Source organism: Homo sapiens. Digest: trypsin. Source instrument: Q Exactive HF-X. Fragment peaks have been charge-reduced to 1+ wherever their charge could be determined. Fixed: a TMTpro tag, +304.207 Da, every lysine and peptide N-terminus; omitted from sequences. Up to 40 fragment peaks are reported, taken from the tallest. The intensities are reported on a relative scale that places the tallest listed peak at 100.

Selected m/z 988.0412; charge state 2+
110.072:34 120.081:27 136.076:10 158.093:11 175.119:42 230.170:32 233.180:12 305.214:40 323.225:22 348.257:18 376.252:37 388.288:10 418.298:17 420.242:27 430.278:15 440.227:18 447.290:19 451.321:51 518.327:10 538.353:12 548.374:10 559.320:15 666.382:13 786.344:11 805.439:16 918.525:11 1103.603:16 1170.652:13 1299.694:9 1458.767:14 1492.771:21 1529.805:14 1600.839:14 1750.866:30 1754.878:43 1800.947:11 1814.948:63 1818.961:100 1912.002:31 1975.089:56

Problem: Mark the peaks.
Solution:
158.093,y1-NH3
175.119,y1
305.214,intact tag
348.257,a1
376.252,b1
430.278,y4
447.290,b2
518.327,b3
559.320,y5
805.439,b6
918.525,b7
1103.603,b9
1170.652,y11
1299.694,y12
1975.089,precursor

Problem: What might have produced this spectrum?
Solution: AAASAELNAALEELAAR
Chance of being right: 99%

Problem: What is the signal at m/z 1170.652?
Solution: The signal at m/z 1170.652 corresponds to y11, namely the last 11 residues (LNAALEELAAR), charge 1+.

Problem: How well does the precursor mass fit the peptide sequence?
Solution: The calculated m/z comes out at 988.0426, for an error of -1.4 ppm.

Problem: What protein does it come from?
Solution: F-box/LRR-repeat protein 8 (FBXL8, Q96CD0), residues 310 to 326.

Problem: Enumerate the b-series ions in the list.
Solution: b1, b2, b3, b6, b7 and b9.